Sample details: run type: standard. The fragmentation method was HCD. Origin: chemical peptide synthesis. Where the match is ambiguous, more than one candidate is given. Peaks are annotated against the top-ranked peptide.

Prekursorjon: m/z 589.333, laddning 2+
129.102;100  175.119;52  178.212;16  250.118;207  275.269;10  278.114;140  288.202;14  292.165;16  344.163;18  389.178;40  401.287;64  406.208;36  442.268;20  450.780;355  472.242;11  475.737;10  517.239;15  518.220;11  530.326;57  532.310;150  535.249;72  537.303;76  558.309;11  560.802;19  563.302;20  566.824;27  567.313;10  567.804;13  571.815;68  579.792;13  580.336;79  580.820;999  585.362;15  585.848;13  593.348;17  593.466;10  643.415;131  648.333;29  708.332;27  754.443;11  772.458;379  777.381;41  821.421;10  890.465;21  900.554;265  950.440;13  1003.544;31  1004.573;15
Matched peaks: 175.119 [y1] | 250.118 [a2] | 278.114 [b2] | 288.202 [y2] | 292.165 [internal YK] | 389.178 [b3-NH3] | 401.287 [y3] | 406.208 [b3] | 442.268 [y7-NH3(2+)] | 450.780 [y7(2+)] | 517.239 [b4-H2O] | 518.220 [b4-NH3] | 530.326 [y4] | 532.310 [y8(2+)] | 535.249 [b4] | 580.820 [precursor-NH3(2+)] | 643.415 [y5] | 648.333 [b5] | 754.443 [y6-H2O] | 772.458 [y6] | 777.381 [b6] | 890.465 [b7] | 900.554 [y7] | 1003.544 [b8]
Peptide candidates:
#1 NYKELELLR	firm, 99%
Modified residues: none
Matched intensity: 84%
Backbone bonds with an ion: 8 of 8